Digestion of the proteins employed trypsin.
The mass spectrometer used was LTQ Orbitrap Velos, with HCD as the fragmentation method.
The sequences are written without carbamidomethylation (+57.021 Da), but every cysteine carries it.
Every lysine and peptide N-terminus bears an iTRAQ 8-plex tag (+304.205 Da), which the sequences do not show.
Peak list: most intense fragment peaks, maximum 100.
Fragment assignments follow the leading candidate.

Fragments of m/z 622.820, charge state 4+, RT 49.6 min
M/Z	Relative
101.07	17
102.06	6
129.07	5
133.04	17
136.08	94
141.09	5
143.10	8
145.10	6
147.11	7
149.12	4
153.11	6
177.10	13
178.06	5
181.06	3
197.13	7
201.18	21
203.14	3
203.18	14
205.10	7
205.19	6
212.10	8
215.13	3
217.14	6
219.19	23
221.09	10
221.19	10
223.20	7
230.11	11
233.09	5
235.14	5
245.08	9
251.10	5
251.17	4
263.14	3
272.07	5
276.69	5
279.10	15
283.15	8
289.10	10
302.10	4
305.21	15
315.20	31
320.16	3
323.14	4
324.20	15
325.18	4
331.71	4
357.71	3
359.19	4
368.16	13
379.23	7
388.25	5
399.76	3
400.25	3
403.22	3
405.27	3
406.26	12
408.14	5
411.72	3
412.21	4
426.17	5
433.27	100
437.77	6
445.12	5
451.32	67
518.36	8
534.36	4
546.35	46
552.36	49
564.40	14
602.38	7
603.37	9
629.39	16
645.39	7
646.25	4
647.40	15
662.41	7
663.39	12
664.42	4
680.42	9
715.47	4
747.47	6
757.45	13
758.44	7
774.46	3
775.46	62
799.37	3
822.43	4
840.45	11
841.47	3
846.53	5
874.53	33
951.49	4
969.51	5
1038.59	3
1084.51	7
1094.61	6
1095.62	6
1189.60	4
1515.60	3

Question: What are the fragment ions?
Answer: y1+ +K = 451.32; y2+ +T = 552.36; y2++ = 276.69; y3+ +Q = 680.42; y4+ +C = 840.45; y6+ +DE = 1084.51; b1+ +Q = 433.27; b2+ +I = 546.35; b3+ +T = 647.40; b4+ +Q = 775.46; b5+ +V = 874.53; b7+ +YG = 1094.61; y2-H2O+ = 534.36; y3-H2O+ = 662.41; y3-NH3+ = 663.39; y3-H2O++ = 331.71; y4-H2O+ = 822.43; y4-NH3++ = 412.21; y5-H2O+ = 951.49; b3-H2O+ = 629.39; b4-H2O+ = 757.45; a1+ = 405.27; a2+ = 518.36; a4+ = 747.47; a5+ = 846.53; internal-GF-CO = 177.10; internal-GF = 205.10; internal-TQ-H2O = 212.10; internal-YG = 221.09; internal-TQ = 230.11; internal-VY-CO = 235.14; internal-DE = 245.08; internal-YD-CO = 251.10; internal-VY = 263.14; internal-YD = 279.10; internal-CQ = 289.10; internal-VYG = 320.16; internal-YGF = 368.16; internal-YDE = 408.14; internal-FYD = 426.17; Q immonium = 101.07; E immonium = 102.06; C(cam) immonium = 133.04; Y immonium = 136.08; cleaved tag = 305.21; b4-H2O+ M+1 = 758.44; y4+ M+1 = 841.47; b7+ M+1 = 1095.62

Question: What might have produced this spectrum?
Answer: QITQVYGFYDECQTK [very strong]

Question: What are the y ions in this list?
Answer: y1, y2, y3, y4 and y6.